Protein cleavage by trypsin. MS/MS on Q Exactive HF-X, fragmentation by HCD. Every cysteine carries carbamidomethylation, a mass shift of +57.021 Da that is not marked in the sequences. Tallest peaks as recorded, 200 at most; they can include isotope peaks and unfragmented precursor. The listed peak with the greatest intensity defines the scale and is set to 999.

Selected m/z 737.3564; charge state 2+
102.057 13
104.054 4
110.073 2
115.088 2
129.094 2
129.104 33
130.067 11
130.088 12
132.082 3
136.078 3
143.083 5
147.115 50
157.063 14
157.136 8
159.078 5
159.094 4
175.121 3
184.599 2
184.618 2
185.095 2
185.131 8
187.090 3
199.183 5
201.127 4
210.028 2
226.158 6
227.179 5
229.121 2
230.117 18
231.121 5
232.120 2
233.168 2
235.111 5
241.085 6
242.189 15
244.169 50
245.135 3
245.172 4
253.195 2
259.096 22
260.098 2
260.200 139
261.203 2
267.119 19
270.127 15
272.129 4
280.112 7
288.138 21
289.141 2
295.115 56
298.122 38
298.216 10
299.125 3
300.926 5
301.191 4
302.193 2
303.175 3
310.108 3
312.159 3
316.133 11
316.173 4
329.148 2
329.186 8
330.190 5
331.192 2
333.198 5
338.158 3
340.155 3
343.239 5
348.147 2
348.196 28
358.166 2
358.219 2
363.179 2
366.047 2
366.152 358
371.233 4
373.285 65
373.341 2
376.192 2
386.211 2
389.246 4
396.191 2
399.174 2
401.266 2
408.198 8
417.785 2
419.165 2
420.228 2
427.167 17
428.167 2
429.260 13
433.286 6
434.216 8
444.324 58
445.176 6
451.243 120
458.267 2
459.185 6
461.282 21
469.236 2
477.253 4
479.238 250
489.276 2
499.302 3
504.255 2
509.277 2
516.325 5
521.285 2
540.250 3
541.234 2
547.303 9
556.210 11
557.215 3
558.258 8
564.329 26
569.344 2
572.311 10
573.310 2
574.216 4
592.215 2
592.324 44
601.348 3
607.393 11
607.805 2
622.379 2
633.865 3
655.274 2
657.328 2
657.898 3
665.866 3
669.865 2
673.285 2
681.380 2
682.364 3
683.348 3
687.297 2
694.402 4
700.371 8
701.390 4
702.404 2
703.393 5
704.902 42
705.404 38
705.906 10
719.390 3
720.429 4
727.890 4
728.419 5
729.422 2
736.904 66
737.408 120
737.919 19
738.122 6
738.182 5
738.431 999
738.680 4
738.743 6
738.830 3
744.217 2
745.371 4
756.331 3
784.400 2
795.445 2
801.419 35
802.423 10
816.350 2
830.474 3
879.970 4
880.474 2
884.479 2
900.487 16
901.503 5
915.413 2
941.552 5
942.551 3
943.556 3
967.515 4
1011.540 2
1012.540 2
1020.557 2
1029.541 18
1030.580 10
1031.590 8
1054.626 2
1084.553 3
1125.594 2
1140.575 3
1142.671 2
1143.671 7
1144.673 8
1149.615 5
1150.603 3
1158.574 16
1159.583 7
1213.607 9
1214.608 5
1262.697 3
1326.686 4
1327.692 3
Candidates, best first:
1. EWEEVTQNDVPK | 99%
PTMs: none
Formula: C64H96N16O24
Monoisotopic mass: 1472.6783 Da
Mass error: +13.5 ppm
Share of listed intensity explained: 12%
Bonds covered: 10 of 11
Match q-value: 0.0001
Order not fixed by the main ion series: E1-W2
Identified fragments: 102.057 a(1), 129.104 y(1)-H2O, 130.088 y(1)-NH3, 147.115 y(1), 159.094 Imm-W, 226.158 y(2)-H2O, 244.169 y(2), 245.172 y(2) isotope, 288.138 a(2), 289.141 a(2) isotope, 298.122 b(2)-H2O, 299.125 b(2)-H2O isotope, 316.133 b(2), 343.239 y(3), 427.167 b(3)-H2O, 428.167 b(3)-H2O isotope, 445.176 b(3), 458.267 y(4), 556.210 b(4)-H2O, 557.215 b(4)-H2O isotope, 572.311 y(5), 573.310 y(5) isotope, 574.216 b(4), 655.274 b(5)-H2O, 673.285 b(5), 682.364 y(6)-H2O, 683.348 y(6)-NH3, 700.371 y(6), 756.331 b(6)-H2O, 784.400 y(7)-NH3, 801.419 y(7), 802.423 y(7) isotope, 900.487 y(8), 1029.541 y(9), 1140.575 y(10)-H2O, 1158.574 y(10), 1159.583 y(10) isotope
Another precursor seems to contribute: AAEM(ox)LGRPLEELK (2+, m/z 736.90): 143.083 b(2), 260.200 y(2), 272.129 b(3), 389.246 y(3), 419.165 b(4), 745.371 b(7), 941.552 y(8), 1084.553 b(10), 1213.607 b(11), 1326.686 b(12)